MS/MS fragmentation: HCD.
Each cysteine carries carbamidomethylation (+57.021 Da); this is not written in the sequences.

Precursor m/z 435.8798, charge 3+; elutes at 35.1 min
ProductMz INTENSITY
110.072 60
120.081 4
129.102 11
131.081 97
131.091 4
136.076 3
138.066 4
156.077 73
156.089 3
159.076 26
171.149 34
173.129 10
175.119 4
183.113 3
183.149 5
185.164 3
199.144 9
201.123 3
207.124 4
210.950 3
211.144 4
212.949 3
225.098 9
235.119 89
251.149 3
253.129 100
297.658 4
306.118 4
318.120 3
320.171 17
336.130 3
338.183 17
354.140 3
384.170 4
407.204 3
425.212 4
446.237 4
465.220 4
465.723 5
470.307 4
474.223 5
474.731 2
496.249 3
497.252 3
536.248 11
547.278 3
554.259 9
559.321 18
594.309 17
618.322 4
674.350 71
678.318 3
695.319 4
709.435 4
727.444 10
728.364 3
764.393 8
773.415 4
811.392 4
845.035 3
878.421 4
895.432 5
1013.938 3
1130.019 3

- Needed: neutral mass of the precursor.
  1304.618 Da. Working: subtract the proton mass 1.00728 from the m/z, then multiply by 3.

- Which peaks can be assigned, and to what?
  110.072 imm H | 131.081 a2 | 138.066 y1-H2O | 156.077 y1 | 159.076 b2 | 173.129 int SL-CO | 183.113 int SL-H2O | 183.149 int PL-CO | 201.123 int SL | 211.144 int PL | 225.098 int HS | 235.119 y2-H2O | 251.149 int LH | 253.129 y2 | 297.658 y5++ | 320.171 int SLH-H2O | 336.130 int HSE-H2O | 338.183 int SLH | 354.140 int HSE | 384.170 y3 | 425.212 int SLHS | 465.220 y8-H2O++ | 474.223 y8++ | 496.249 b5 | 497.252 y4 | 594.309 y5

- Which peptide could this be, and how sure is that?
  SASLHSEPLMPH (prob. 0.99)

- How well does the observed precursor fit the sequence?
  The error is -0.6 ppm, given a calculated m/z of 435.8801.

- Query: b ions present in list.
  b2 and b5.